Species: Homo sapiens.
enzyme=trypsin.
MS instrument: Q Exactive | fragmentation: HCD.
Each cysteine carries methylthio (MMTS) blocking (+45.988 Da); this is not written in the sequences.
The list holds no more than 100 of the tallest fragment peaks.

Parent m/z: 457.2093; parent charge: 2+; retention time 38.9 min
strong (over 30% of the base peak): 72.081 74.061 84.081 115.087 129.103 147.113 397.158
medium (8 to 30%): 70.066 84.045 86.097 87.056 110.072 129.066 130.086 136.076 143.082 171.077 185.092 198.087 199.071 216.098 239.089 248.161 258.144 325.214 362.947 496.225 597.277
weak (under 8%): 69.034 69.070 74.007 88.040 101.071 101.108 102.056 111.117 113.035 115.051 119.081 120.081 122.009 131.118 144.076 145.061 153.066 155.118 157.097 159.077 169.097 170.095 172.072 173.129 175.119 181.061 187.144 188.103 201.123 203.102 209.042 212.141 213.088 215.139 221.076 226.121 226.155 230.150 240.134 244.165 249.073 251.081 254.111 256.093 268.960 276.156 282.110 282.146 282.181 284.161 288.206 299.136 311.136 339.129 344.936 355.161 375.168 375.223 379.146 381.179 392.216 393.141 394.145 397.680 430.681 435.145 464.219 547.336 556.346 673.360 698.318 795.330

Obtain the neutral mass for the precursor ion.
912.404 Da, found by subtracting 1.00728 from the m/z and multiplying the difference by 2.

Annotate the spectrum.
72.081 [Imm-V], 74.061 [a1], 84.081 [Imm-K-17], 87.056 [Imm-N], 101.108 [Imm-K], 129.103 [y1-18], 130.086 [y1-17], 147.113 [y1], 188.103 [a2], 198.087 [b2-18], 199.071 [b2-17], 216.098 [b2], 230.150 [y2-18], 248.161 [y2], 299.136 [y5(2+)], 379.146 [y3-18], 397.158 [y3], 397.680 [y7-18(2+)], 496.225 [y4], 597.277 [y5], 698.318 [y6], 795.330 [y7-17]

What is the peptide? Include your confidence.
TNTTVCTK
Reliability: near certain, 99%

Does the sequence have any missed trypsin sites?
None were missed.